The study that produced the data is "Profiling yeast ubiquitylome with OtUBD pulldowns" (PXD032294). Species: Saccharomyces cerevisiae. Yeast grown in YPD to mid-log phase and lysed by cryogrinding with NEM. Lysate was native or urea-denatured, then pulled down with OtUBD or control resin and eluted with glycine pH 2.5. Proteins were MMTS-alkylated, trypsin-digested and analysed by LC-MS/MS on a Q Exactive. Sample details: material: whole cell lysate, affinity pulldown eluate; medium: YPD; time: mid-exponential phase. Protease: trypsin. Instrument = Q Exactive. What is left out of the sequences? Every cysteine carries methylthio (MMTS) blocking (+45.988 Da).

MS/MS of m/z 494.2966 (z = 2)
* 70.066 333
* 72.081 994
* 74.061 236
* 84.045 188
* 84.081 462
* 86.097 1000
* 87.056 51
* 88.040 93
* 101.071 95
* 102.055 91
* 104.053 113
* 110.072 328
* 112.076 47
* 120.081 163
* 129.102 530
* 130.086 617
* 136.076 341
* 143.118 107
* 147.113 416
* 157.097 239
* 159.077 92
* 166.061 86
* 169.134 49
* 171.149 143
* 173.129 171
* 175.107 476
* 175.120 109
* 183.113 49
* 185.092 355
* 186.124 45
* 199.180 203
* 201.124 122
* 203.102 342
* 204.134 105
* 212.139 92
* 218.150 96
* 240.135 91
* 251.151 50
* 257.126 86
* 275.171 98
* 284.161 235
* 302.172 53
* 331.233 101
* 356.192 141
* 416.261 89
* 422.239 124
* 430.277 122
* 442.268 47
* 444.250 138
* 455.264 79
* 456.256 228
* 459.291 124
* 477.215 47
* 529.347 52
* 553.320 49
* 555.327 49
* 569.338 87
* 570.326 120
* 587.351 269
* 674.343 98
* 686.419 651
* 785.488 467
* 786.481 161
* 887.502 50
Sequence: TTVVQQLAK [almost certain, 99%]
Calculated monoisotopic mass: 986.5760 Da; Mass error: +2.6 ppm; Matched intensity: 64%; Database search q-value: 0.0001; Protein's organism: Saccharomyces cerevisiae; Neutral mass: 986.579 Da
Peak assignments: 72.08: immonium V; 74.06: a1; 84.05: immonium Q-NH3; 84.08: immonium K-NH3; 86.10: immonium L/I; 101.07: immonium Q; 129.10: y1-H2O; 130.09: y1-NH3; 147.11: y1; 175.11: a2; 185.09: b2-H2O; 201.12: y2-NH3; 203.10: b2; 218.15: y2; 257.13: internal QQ; 284.16: b3-H2O; 302.17: b3; 331.23: y3; 356.19: internal VQQ; 442.27: y4-NH3; 455.26: internal VVQQ; 459.29: y4; 570.33: y5-NH3; 587.35: y5; 686.42: y6; 785.49: y7